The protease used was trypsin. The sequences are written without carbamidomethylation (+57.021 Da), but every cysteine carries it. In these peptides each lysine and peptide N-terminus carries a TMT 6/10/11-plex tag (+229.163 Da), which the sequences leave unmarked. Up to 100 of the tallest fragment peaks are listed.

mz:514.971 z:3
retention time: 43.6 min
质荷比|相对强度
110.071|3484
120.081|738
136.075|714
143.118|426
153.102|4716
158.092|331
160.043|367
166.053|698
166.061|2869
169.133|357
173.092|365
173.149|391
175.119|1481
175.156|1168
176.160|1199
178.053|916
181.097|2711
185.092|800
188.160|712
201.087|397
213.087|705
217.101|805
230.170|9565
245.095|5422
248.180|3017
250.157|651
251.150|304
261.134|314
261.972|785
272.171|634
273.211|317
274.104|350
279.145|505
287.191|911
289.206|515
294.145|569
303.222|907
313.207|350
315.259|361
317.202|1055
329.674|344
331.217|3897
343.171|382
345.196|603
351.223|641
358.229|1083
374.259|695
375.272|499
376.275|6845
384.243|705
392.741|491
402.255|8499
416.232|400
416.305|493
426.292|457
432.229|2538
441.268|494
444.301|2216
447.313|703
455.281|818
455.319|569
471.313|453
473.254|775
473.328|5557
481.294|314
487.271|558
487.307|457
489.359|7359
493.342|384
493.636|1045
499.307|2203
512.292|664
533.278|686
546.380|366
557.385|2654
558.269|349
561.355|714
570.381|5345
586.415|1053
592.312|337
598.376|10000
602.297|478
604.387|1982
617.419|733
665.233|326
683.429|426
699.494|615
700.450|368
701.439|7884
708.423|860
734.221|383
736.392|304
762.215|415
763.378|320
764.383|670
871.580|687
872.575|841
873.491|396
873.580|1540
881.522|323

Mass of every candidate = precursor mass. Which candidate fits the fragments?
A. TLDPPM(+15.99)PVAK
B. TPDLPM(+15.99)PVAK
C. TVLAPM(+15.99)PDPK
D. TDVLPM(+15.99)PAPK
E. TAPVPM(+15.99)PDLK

Answer: E (TAPVPM(+15.99)PDLK). Matched ions (b and y): 5 for A, 4 for B, 3 for C, 3 for D and 9 for E.

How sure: 98%
What each peak is: cleaved tag at 230.170 | a(1) at 303.222 | b(1) at 331.217 | y(4)²⁺ at 351.223 | a(2) at 374.259 | y(1) at 376.275 | b(2)-H2O at 384.243 | b(2) at 402.255 | y(5)-NH3²⁺ at 416.232 | a(3) at 471.313 | b(3)-H2O at 481.294 | y(2) at 489.359 | parent-CH4SO³⁺ at 493.636 | b(3) at 499.307 | a(4) at 570.381 | b(4) at 598.376 | y(3) at 604.387 | y(4)-H2O at 683.429 | y(4) at 701.439